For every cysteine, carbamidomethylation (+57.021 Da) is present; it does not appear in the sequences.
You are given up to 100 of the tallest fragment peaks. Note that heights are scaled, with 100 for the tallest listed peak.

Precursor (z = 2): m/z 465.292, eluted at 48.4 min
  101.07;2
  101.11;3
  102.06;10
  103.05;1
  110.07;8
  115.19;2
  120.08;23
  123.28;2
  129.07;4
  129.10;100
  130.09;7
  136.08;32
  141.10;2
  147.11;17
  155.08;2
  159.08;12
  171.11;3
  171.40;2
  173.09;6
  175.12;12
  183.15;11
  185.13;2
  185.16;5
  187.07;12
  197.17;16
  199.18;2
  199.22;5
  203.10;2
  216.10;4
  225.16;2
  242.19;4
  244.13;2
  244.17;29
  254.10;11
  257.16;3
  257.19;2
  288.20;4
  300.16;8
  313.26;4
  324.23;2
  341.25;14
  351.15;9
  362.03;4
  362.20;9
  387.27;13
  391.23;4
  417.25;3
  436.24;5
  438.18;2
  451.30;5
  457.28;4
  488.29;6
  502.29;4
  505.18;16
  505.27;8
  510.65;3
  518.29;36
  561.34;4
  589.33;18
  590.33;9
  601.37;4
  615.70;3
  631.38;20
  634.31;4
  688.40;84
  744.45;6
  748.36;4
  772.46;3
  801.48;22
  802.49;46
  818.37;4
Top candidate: KIVSDIVR
Posterior probability: 0.99
Formula: C41H76N12O12; Monoisotopic mass: 928.5706 Da; Explained intensity: 25%; Bond coverage: 6 of 7; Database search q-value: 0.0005; Source protein: Male fertility factor kl5 (kl-5, Q5LJN5)
Labelled peaks: 101.11 = a1, 175.12 = y1, 225.16 = b2-NH3, 242.19 = b2, 257.16 = y2-NH3, 313.26 = a3, 324.23 = b3-NH3, 341.25 = b3, 387.27 = y3, 502.29 = y4, 589.33 = y5, 688.40 = y6, 801.48 = y7

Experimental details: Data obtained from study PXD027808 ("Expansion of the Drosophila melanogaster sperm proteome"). The sample analysed here came from Drosophila melanogaster. Proteolysis: trypsin. Spectrometer: Q Exactive.